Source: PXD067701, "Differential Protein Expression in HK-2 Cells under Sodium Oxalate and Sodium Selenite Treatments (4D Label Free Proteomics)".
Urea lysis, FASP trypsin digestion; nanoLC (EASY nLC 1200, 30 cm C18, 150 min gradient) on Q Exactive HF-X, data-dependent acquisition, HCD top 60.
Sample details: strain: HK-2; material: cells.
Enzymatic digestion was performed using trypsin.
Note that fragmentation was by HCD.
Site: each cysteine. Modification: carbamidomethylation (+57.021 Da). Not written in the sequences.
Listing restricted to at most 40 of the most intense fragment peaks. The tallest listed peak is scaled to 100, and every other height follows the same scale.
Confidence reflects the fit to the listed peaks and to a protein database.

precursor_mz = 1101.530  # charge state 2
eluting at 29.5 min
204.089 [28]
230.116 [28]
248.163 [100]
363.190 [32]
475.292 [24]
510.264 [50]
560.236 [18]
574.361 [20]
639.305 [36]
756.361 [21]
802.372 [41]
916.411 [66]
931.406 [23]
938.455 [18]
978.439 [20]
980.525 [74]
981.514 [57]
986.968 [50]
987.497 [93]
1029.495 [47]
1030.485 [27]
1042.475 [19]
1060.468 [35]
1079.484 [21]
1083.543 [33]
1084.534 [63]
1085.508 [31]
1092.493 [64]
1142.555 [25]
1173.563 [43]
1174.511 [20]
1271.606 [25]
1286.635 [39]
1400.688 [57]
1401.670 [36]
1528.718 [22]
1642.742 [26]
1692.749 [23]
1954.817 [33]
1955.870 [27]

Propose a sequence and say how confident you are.
TQGSGENKEEIINYEFDTK, 99%

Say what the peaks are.
m/z 248.163: y2+
m/z 916.411: y7+
m/z 1092.493: parent-H2O++
m/z 1400.688: b13+
m/z 510.264: y4+
m/z 986.968: y17++
m/z 1029.495: y8+
m/z 1173.563: b11+
m/z 802.372: b8+
m/z 1286.635: b12+
m/z 639.305: y5+
m/z 1060.468: b10+
m/z 363.190: y3+
m/z 230.116: b2+
m/z 1955.870: y17-NH3+
m/z 1271.606: y10+
m/z 1692.749: b15+
m/z 931.406: b9+
m/z 756.361: y12-NH3++
m/z 978.439: y17-NH3++
m/z 1042.475: y18-NH3++
m/z 560.236: b6+

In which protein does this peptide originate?
Signal peptide peptidase (HM13, Q8TCT9), residues 143 to 161.

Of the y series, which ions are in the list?
y2, y3, y4, y5, y7, y8, y10 and y17.

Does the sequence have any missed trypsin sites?
1, after K8.